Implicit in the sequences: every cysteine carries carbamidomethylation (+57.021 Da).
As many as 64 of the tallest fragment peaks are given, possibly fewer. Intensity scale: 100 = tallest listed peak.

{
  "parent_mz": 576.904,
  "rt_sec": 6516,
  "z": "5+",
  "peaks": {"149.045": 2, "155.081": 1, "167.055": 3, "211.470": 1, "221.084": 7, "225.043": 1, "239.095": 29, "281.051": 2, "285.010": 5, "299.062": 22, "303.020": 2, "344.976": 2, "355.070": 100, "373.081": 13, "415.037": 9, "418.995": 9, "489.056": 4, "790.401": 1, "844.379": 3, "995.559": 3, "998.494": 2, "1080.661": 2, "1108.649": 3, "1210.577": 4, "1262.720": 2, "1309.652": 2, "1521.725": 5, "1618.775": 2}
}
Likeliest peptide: PGVLSSRQLGLPGPPDVPDHAAYHPFR (90%)
Theoretical neutral mass: 2879.4831 Da
Matched intensity: 10%
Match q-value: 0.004
From protein: Inter-alpha-trypsin inhibitor heavy chain H4 (ITIH4, Q14624)
Position in protein: 662-688
Protein's organism: Homo sapiens
Identified fragments: 790.401 -> y6, 998.494 -> y8 +HA, 1210.577 -> y10 +PD, 1309.652 -> y11 +V, 1521.725 -> y13 +PD, 1618.775 -> y14 +P, 155.081 -> b2 +PG, 995.559 -> b10, 1108.649 -> b11 +L, 1262.720 -> b13 +PG

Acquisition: The sample material stems from Homo sapiens. The sample: material: wound fluid; method: Q Exactive HF-X, label free, data-dependent acquisition. Digestion of the proteins employed trypsin.